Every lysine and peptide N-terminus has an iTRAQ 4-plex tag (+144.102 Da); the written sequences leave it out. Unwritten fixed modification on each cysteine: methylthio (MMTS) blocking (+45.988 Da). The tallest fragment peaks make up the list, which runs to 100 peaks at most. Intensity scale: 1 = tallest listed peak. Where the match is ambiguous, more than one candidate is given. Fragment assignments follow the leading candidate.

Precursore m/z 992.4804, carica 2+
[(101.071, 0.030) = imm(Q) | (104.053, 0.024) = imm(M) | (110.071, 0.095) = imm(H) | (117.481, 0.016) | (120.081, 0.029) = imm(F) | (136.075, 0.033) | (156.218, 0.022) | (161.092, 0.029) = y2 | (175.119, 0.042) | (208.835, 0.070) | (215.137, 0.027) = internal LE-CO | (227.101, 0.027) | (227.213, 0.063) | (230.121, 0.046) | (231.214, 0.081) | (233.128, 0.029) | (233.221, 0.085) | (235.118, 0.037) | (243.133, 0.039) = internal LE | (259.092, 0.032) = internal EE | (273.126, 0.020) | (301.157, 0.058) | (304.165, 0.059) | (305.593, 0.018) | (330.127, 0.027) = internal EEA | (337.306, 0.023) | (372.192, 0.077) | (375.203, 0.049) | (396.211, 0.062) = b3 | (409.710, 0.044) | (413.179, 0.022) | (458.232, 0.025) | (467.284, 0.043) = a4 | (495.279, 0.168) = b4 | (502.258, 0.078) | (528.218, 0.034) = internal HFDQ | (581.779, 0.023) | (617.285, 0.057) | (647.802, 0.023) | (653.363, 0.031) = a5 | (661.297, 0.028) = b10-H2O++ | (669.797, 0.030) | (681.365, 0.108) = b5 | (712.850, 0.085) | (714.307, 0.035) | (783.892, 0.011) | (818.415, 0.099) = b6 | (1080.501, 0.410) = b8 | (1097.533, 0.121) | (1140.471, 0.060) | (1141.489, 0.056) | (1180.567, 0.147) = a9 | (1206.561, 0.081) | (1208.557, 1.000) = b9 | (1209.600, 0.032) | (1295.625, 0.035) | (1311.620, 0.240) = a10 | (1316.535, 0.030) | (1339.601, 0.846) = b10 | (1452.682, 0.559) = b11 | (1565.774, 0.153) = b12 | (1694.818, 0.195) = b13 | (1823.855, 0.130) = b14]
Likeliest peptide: GHGVWHFDQMLLEEAA
Confidence: 99%
Precursor mass error: +1.6 ppm; Matched intensity: 73%; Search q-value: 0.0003; Observed mass: 1982.946 Da

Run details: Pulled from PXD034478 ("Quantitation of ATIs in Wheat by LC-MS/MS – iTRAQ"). Species listed for the study: Triticum aestivum and Triticum turgidum subsp. durum. Conditions of this sample: material: wholemeal flour (grain); extract: total extractable protein (50% 1-propanol, Tris-HCl, DTT), tryptic peptides; itraq mix: control cultivar (114, 116) and ATI-silenced line (115, 117). Proteolysis was carried out with trypsin. Which instrument? Q Exactive HF.